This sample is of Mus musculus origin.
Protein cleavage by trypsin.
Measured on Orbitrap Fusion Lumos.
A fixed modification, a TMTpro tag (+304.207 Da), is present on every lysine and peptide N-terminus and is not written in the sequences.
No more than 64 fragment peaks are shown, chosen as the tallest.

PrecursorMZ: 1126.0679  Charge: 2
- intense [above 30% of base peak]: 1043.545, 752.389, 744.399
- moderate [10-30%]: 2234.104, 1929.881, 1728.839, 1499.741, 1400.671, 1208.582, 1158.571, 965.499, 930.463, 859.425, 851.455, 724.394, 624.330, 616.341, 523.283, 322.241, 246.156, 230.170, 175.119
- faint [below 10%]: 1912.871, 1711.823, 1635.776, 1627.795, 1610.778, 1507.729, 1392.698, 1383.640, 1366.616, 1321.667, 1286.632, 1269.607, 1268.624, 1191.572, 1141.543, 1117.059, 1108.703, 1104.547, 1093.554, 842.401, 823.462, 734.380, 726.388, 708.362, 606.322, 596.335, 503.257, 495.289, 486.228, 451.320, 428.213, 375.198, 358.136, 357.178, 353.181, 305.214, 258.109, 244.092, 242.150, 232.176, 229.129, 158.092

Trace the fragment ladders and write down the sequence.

Charge 2+ and m/z 1126.0679 put the neutral mass of the precursor at 2250.121 Da.

y series (read from the C-terminus; start 19.018, water plus a proton):
y1 175.119: +156.101 = R
y2 246.156: +71.037 = A
y3 375.198: +129.042 = E
y4 503.257: +128.059 = Q
y5 616.341: +113.084 = L/I
y6 744.399: +128.058 = Q
y7 859.425: +115.026 = D
y8 930.463: +71.038 = A
y9 1043.545: +113.082 = L/I
y10 1158.571: +115.026 = D
y11 1286.632: +128.061 = Q
y12 1400.671: +114.039 = N
y13 1499.741: +99.070 = V
y14 1627.795: +128.054 = Q
y15 1728.839: +101.044 = T
From the last y ion to the intact peptide (MH+): 522.29 = a gap that fits A + M(+15.99), or M + S, after taking off the terminal +304.21 (order open)

Starting from a proton (1.007), the b series reads from the N-terminus:
b? 523.283: +522.276 = a gap that fits A + M(+15.99), or M + S, after taking off the terminal +304.21 (order open)
b? 624.330: +101.047 = T
b? 752.389: +128.059 = Q
b? 851.455: +99.066 = V
b? 965.499: +114.044 = N
b? 1093.554: +128.055 = Q
b? 1208.582: +115.028 = D
b? 1321.667: +113.085 = L/I
b? 1392.698: +71.031 = A
b? 1507.729: +115.031 = D
b? 1635.776: +128.047 = Q

Combined: (522.276 Da)TQVNQDLADQLQEAR. These steps give only the mass of each gap. Mass does not tell L from I, so L stands for either.

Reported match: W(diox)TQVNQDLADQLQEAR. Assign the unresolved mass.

Gap 522.276 -> (tmtpro)-W(diox) (522.276)
Its calculated mass is 2250.120 Da, and the precursor gives 2250.121.

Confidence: very likely, 90%
Interpreted peaks: {"y1-NH3": 158.092, "y1": 175.119, "y2-NH3": 229.129, "internal QL": 242.150, "internal QD": 244.092, "y2": 246.156, "internal QE": 258.109, "whole tag": 305.214, "internal QDL": 357.178, "internal NQD": 358.136, "y3": 375.198, "internal QDLA": 428.213, "y4-NH3": 486.228, "a1": 495.289, "y4": 503.257, "b1": 523.283, "a2": 596.335, "b2-H2O": 606.322, "y5": 616.341, "b2": 624.330, "a3": 724.394, "y6-H2O": 726.388, "b3-H2O": 734.380, "y6": 744.399, "b3": 752.389, "a4": 823.462, "y7-NH3": 842.401, "b4": 851.455, "y7": 859.425, "y8": 930.463, "b5": 965.499, "y9": 1043.545, "b6": 1093.554, "precursor-H2O++": 1117.059, "y10-NH3": 1141.543, "y10": 1158.571, "b7": 1208.582, "y11-H2O": 1268.624, "y11-NH3": 1269.607, "y11": 1286.632, "b8": 1321.667, "y12-NH3": 1383.640, "b9": 1392.698, "y12": 1400.671, "y13": 1499.741, "b10": 1507.729, "y14-NH3": 1610.778, "y14": 1627.795, "b11": 1635.776, "y15-NH3": 1711.823, "y15": 1728.839}